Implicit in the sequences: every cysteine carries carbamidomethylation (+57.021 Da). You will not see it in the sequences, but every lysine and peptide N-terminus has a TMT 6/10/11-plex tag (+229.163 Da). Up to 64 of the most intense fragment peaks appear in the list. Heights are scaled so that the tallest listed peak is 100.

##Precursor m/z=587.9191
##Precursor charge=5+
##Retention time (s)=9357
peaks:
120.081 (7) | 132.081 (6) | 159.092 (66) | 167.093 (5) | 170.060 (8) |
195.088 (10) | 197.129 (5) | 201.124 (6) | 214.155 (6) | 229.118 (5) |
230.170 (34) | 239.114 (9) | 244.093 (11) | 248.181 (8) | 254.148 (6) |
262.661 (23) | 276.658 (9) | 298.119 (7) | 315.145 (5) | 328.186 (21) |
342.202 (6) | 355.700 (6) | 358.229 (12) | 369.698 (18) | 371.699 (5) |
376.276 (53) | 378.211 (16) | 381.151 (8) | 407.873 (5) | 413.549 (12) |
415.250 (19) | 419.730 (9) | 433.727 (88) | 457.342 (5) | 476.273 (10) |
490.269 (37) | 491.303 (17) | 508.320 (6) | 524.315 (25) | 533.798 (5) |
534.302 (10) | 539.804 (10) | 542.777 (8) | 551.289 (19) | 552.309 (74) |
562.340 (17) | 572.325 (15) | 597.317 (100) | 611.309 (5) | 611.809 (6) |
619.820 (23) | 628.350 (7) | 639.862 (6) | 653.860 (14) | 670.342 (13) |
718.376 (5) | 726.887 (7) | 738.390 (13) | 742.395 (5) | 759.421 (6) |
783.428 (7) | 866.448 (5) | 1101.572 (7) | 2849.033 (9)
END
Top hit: QGHWQIVDLLLTHGADVNM[Oxidation]ADK (prob. 0.90)
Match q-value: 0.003
Taxon: Homo sapiens
Residues the ladder does not order: L10-M19
Fragment ions:
376.276 y1
491.303 y2
562.340 y3
358.229 b1
415.250 b2
552.309 b3
276.658 b3++
738.390 b4
369.698 b4++
866.448 b5
433.727 b5++
490.269 b6++
539.804 b7++
597.317 b8++
653.860 b9++
759.421 y5-CH4SO
1101.572 y9-CH4SO
534.302 b3-H2O
524.315 a3
167.093 int(GH-CO)
195.088 int(GH)
201.124 int(DL-CO)
229.118 int(DL)
239.114 int(TH)
244.093 int(GAD)
315.145 int(WQ)
328.186 int(IVD)
342.202 int(DLL)
381.151 int(HGAD)
159.092 imm. W
230.170 tag ion

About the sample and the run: Species sampled: Homo sapiens. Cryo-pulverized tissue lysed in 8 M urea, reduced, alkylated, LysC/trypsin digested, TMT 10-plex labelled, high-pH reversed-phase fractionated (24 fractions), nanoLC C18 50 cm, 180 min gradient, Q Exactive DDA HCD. Sample conditions: material: lung tissue; clinical group: never-smoker lung adenocarcinoma without EGFR or ALK alteration; extract: tryptic peptides, high-pH reversed-phase fraction, global proteome; fraction: 15. The protein sample was treated with trypsin for digestion. The spectra come from Q Exactive, and fragmentation was by HCD.